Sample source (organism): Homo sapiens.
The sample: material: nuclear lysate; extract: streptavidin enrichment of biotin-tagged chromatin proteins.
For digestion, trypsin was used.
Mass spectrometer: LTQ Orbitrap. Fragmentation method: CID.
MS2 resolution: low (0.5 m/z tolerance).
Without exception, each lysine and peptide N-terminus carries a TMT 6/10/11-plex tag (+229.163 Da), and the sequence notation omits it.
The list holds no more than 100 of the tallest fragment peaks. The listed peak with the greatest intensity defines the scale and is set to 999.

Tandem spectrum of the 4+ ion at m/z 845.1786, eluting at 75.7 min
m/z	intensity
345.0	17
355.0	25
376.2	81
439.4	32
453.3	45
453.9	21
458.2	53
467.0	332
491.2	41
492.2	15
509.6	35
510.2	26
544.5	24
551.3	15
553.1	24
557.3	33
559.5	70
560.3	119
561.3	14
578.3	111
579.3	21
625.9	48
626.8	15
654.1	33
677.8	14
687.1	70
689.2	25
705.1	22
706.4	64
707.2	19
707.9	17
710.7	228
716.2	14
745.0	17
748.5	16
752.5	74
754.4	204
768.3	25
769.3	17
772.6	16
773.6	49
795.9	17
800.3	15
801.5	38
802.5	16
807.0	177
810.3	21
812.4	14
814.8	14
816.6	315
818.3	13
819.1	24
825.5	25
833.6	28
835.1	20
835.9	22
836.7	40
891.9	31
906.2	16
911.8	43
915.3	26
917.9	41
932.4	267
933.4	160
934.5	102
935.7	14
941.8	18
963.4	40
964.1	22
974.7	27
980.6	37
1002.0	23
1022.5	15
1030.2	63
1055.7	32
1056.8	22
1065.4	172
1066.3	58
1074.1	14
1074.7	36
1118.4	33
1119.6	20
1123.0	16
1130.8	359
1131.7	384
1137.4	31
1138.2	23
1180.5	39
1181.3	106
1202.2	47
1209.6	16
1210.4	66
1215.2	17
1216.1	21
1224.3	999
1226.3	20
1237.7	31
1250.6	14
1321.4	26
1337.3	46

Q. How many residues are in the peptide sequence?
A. Length: 24 residues.

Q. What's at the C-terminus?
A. K, that is, lysine.

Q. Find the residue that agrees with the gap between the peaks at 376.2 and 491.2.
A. The separation is 115.0, consistent with aspartate (D) at residue mass 115.0.

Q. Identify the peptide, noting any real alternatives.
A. DLVPNHLSYYLYNHVAMWPEQSDK
Estimated confidence: confident

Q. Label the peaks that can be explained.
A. 376.2 [y1], 458.2 [b2], 467.0 [y6^2], 491.2 [y2], 492.2 [y2 iso1], 557.3 [b3], 560.3 [y3-H2O], 561.3 [y3-H2O iso1], 578.3 [y3], 579.3 [y3 iso1], 706.4 [y4], 707.2 [y4 iso1], 710.7 [b16^3 or y10^2], 754.4 [b17^3], 768.3 [b5], 835.9 [y12^2], 932.4 [y6], 933.4 [y6 iso1], 1065.4 [b16^2], 1118.4 [y7], 1119.6 [y7 iso1], 1130.8 [b17^2], 1180.5 [y17^2]

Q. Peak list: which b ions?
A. b2, b3, b5, b16 and b17.

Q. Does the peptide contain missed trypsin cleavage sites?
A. Missed sites: 0.